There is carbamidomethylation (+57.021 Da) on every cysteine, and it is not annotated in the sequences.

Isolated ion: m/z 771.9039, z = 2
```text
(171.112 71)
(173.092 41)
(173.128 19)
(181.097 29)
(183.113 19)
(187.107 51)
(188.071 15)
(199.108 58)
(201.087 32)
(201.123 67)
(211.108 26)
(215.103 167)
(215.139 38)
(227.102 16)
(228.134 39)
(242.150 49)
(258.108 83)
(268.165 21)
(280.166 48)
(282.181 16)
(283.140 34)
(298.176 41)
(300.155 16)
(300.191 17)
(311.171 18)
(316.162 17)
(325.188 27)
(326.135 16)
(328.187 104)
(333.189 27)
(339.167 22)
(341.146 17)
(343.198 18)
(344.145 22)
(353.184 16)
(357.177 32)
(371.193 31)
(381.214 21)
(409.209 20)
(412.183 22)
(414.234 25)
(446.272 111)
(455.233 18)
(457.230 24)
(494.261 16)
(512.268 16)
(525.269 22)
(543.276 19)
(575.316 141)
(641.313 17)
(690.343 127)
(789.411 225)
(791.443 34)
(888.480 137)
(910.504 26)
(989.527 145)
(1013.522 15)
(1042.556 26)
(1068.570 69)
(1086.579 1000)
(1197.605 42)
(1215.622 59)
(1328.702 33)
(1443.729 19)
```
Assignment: VDLEPTVVDEIRTG (confidence 99%)
Molecular formula: C66H111N17O25
Error: -0.3 ppm
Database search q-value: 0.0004
Observed mass: 1541.793 Da
Marked peaks:
m/z 1086.579: y10
m/z 789.411: y7
m/z 215.103: b2
m/z 989.527: y9
m/z 575.316: y5
m/z 888.480: y8
m/z 690.343: y6
m/z 446.272: y4
m/z 328.187: b3
m/z 171.112: int PT-CO
m/z 1068.570: y10-H2O
m/z 201.123: int TV
m/z 1215.622: y11
m/z 199.108: int PT
m/z 187.107: a2
m/z 280.166: int PTV-H2O
m/z 1197.605: y11-H2O
m/z 298.176: int PTV
m/z 1328.702: y12
m/z 181.097: int PT-H2O
m/z 333.189: y3
m/z 457.230: b4
m/z 344.145: int VDE
m/z 173.128: int TV-CO
m/z 1443.729: y13
m/z 183.113: int TV-H2O
m/z 300.191: a3
m/z 641.313: int PTVVDE
m/z 316.162: y3-NH3
m/z 512.268: int PTVVD
m/z 227.102: int EP
m/z 326.135: int VDE-H2O

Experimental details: Sample origin: Caenorhabditis elegans. Sample conditions: strain: syp-4::ha(ie29); gfp::cosa-1(meIs8); genotype: HA-tagged SYP-4, GFP-tagged COSA-1; material: meiotic nuclei from germline; time: young adult (48 hours after L1); medium: peptone-enriched nematode growth medium with E. coli OP50; treatment: bait: anti-HA antibody (SYP-4::HA); extract: anti-HA immunoprecipitation, in-gel digestion. Proteins were cut into peptides with chymotrypsin.